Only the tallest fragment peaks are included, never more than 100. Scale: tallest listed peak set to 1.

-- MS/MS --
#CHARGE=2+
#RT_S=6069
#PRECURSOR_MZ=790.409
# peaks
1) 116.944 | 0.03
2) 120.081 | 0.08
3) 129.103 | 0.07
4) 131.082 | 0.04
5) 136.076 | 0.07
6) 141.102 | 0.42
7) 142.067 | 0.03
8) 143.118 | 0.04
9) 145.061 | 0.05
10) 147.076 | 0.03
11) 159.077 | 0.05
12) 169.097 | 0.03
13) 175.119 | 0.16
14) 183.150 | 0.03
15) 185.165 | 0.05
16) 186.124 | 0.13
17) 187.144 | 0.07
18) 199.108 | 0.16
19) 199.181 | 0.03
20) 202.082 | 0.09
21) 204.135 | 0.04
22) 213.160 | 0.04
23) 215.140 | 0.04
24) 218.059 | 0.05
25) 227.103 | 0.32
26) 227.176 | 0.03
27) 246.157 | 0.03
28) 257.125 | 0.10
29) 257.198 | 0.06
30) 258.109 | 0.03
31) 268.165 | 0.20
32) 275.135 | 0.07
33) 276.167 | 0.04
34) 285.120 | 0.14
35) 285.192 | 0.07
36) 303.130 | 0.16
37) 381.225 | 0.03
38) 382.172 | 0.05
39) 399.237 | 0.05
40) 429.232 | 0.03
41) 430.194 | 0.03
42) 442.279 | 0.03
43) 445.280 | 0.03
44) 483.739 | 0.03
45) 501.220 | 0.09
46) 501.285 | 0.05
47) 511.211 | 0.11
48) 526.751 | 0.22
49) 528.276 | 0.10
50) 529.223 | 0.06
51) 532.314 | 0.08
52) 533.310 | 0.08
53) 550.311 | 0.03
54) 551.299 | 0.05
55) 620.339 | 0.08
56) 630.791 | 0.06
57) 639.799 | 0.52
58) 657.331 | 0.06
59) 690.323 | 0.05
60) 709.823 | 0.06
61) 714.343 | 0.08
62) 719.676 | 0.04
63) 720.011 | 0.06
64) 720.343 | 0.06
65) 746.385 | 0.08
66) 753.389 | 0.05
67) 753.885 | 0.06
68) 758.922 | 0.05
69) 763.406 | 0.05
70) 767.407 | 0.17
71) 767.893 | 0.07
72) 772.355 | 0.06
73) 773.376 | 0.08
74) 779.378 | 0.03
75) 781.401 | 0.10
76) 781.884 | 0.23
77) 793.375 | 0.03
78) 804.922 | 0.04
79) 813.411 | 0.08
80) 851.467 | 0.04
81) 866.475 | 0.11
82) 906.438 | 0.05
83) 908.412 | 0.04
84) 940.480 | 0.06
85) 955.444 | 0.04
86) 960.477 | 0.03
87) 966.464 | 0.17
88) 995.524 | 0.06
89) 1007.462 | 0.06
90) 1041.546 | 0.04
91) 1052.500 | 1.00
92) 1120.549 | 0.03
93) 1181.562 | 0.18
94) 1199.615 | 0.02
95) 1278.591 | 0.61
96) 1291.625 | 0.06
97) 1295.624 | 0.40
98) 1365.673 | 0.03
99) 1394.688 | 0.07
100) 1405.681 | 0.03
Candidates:
1. K[Carbamidomethyl]VNEGEVFSGSITR: moderate, 80%
2. [Carbamidomethyl]-KVNEGEVFSGSITR: very low, 10%
Identified fragments (first sequence):
120.08,immonium F
175.12,y1
257.20,a2
268.17,b2-NH3
276.17,y2
285.19,b2
381.23,b3-H2O
399.24,b3
528.28,b4
533.31,y5
620.34,y6
639.80,y12-NH3++
714.34,b6
767.41,y7
781.40,p-H2O++
781.88,p-NH3++
813.41,b7
866.48,y8
960.48,b8
995.52,y9
1181.56,y11
1278.59,y12-NH3
1295.62,y12
1394.69,y13
1405.68,b13

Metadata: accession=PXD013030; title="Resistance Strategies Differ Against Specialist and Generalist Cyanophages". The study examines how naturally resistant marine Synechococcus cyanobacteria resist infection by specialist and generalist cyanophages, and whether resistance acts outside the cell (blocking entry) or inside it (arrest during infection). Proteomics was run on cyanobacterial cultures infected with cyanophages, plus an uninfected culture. The sample: organism: Synechococcus; treatment: cyanophage infection. The protein sample was treated with trypsin for digestion. Precursors were fragmented using HCD; instrument: Q Exactive.